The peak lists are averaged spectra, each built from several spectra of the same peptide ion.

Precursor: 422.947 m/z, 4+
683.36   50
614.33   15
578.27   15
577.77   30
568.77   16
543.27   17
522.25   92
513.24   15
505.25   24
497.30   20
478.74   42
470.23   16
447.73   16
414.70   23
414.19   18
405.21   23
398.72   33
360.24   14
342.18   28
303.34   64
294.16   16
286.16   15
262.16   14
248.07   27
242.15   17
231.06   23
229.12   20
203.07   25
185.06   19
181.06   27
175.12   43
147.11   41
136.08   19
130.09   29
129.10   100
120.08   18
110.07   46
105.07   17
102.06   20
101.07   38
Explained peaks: 129.10 (y(1)-H2O), 522.25 (y(9)++), 683.36 (y(6)), 110.07 (imm. H), 478.74 (y(8)++), 147.11 (y(1)), 101.07 (imm. Q), 398.72 (y(7)++), 577.77 (y(10)-NH3++), 130.09 (y(1)-NH3), 342.18 (y(6)++), 248.07 (int SC[Carbamidomethyl]), 203.07 (int DS), 231.06 (int DD), 497.30 (y(4)), 229.12 (b(2)), 102.06 (imm. E), 185.06 (int DS-H2O), 470.23 (y(8)-NH3++), 578.27 (y(10)-NH3++ M+1), 360.24 (y(3))
ID: IDDSSQSC[Carbamidomethyl]IGEHGRK
Est. probability: 99%
Molecular formula: C66H109N23O27S; Calculated monoisotopic mass: 1687.7584 Da

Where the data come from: Sampled organism(s): Escherichia coli. These are HCD spectra.